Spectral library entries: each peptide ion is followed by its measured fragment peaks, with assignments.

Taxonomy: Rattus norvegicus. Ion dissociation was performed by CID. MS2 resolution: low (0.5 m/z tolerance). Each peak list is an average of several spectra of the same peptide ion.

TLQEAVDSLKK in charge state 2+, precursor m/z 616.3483
187.2[76] a2
215.1[43] b2
258.2[48] y2-NH3
403.3[260]
404.3[52]
430.3[157]
451.4[58]
472.3[49] b4
475.4[304] y4
476.4[45] y4 M+1
486.7[78]
487.4[40]
491.5[107]
500.7[1000]
501.4[144]
509.4[308] y9(2+)
525.3[67] b5-H2O
542.4[63]
543.4[74] b5
559.4[45]
563.1[60]
565.9[85] y10(2+)
571.5[40]
572.5[47]
579.4[52]
580.4[114]
581.1[620]
585.4[55]
589.8[96]
590.4[229] y5
591.5[47] y5 M+1
592.8[64]
594.7[122]
595.3[58]
597.5[172]
598.5[258]
599.1[117]
600.4[102]
603.7[112]
604.1[71]
606.7[269]
607.6[412] parent-H2O(2+)
608.4[48]
642.4[54] b6
654.4[63]
689.4[211] y6
690.5[55] y6 M+1
757.3[91] b7
760.5[294] y7
761.5[68] y7 M+1
764.5[60]
849.5[66]
850.4[56]
871.5[81] y8-H2O
889.5[371] y8
890.5[93] y8 M+1
957.5[44] b9
981.5[41]
999.6[55] y9-H2O
1000.5[161] y9-NH3
1001.5[47] y9-NH3 M+1
1016.6[44]
1017.6[263] y9
1018.5[89] y9 M+1
Confidence: 99%

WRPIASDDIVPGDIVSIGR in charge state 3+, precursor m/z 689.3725
432.3[105] y4
457.3[775] y9(2+)
457.9[210]
488.4[79]
507.0[123] y10(2+)
528.0[231] b9(2+)
528.4[63]
531.3[80] y5
563.5[62] y11(2+)
568.5[60]
570.7[53]
577.3[1000] b10(2+)
578.0[349]
593.7[70]
594.4[56]
625.7[81] b11(2+)
626.4[56]
629.7[196]
651.9[99]
653.5[84]
654.5[103] b12(2+)
655.4[57]
660.5[51]
667.5[51]
668.7[59]
670.4[64]
671.4[105]
672.3[249]
673.3[666]
674.3[211]
678.1[181]
679.1[259]
680.0[171]
681.1[68]
681.9[90]
760.9[92]
766.6[161]
768.3[77] b14(2+)
769.2[57]
790.5[179]
813.4[78]
816.5[63] y8
818.4[96] b15(2+)
839.4[103]
844.3[51]
846.0[90]
847.3[58]
848.3[56]
851.4[99]
861.7[107] b16(2+)
901.8[69]
909.0[66]
913.4[881] y9
914.4[312] y9 M+1
915.4[66]
918.0[197] b17(2+)
918.6[182]
922.2[256]
946.3[52]
1012.5[60] y10
1054.5[91] b9
1153.6[347] b10
1154.6[179] b10 M+1
1155.5[53]
Confidence: 99%

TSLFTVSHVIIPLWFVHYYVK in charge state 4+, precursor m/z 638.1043
246.1[11]
284.1[20] b3-H2O
376.3[12]
421.2[22]
451.3[19]
453.8[13]
521.7[14]
528.5[19]
534.2[14]
535.7[18]
536.4[25]
543.5[18]
571.6[13]
586.9[37]
591.2[21]
592.0[15]
601.2[19]
602.4[15]
603.1[18]
605.5[25]
615.7[12]
618.3[31]
619.2[20]
620.2[35]
621.2[12]
623.0[826]
626.0[14]
626.8[12]
628.6[40]
629.5[23]
667.7[38]
676.4[87] y10(2+)
677.5[40]
701.3[193] y17(3+)
733.1[42] y11(2+)
734.0[25]
741.5[43]
742.5[14]
744.0[28]
744.6[21]
747.5[26]
750.4[508] y18(3+)
751.2[147]
782.0[52]
787.7[143] y19(3+)
788.3[1000]
789.7[52]
790.2[12]
811.0[25]
812.0[12]
817.0[66]
817.6[40]
820.1[18]
839.2[25] y13(2+)
840.0[12]
854.5[19]
855.7[12]
957.5[16]
1001.5[40]
1002.7[22]
1048.5[30]
1070.6[27]
1071.5[17]
1085.5[13]
Confidence: 99%

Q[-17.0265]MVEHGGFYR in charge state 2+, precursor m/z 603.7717
175.1[53] y1
221.1[50]
249.2[83]
262.2[39]
321.2[59] y2-NH3
338.3[108] y2
342.3[38] b3
359.9[62]
368.9[805] y6(2+)
397.2[58]
415.8[138]
424.5[347]
425.0[39]
433.4[149] y7(2+)
468.4[43]
470.5[45]
483.0[157] y8(2+)
485.3[94] y3
522.1[55]
539.3[35]
542.3[365] y4
543.3[57] y4 M+1
554.0[62]
560.5[38]
562.2[63]
563.2[57]
564.3[67]
565.4[107]
576.3[61]
579.3[43]
580.4[261]
581.4[242]
582.3[370] y5-NH3
583.4[69] y5-NH3 M+1
585.2[271]
586.2[243]
587.2[50]
588.6[72]
590.2[55] b5-H2O
592.0[178]
593.1[36]
594.3[664]
594.7[1000] parent-H2O(2+)
595.5[84]
599.3[100] y5
630.3[36]
665.3[186] b6
720.4[64]
722.4[65] b7
736.4[767] y6
737.4[142] y6 M+1
774.5[51]
784.0[75]
830.7[35]
832.1[38]
841.4[45] a8
847.5[42] y7-H2O
848.8[37]
858.4[38]
865.5[206] y7
866.5[69] y7 M+1
869.4[132] b8
1032.4[159] b9
1042.3[46]
Confidence: 99%

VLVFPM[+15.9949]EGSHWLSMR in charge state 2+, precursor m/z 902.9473
312.2[49] b3
393.3[110] y3
431.3[46] a4
503.5[38]
506.4[68] y4
625.4[41] y10(2+)
642.1[241]
642.7[125]
665.0[65]
674.1[1000] y11(2+)
675.1[205]
675.5[56]
692.5[125] y5
693.6[55] y5 M+1
715.6[283]
716.6[108]
738.7[108]
739.6[48]
747.3[750] y12(2+)
748.1[490]
765.2[93]
796.9[225] y13(2+)
797.7[177]
818.7[42]
829.5[122] y6
830.5[46] y6 M+1
832.4[43] b7
862.2[55]
870.9[830]
871.8[654]
872.7[91]
873.9[45]
878.8[37]
880.2[43]
881.2[50]
884.6[48]
885.3[105]
886.4[78]
887.3[61]
888.5[60]
889.5[48]
890.6[74]
893.8[56]
894.4[43]
973.5[149] y8
974.6[82] y8 M+1
989.6[46]
1102.5[88] y9
1103.7[47] y9 M+1
1113.6[55] b10
1114.5[38] b10 M+1
1249.6[42] y10
1282.6[113]
1283.6[73]
1284.7[58]
1299.7[50] b11
1346.6[507] y11
1347.6[348] y11 M+1
1348.5[174]
1349.7[69]
1412.7[73] b12
1413.8[56] b12 M+1
1493.7[67] y12
1494.8[49] y12 M+1
Confidence: 99%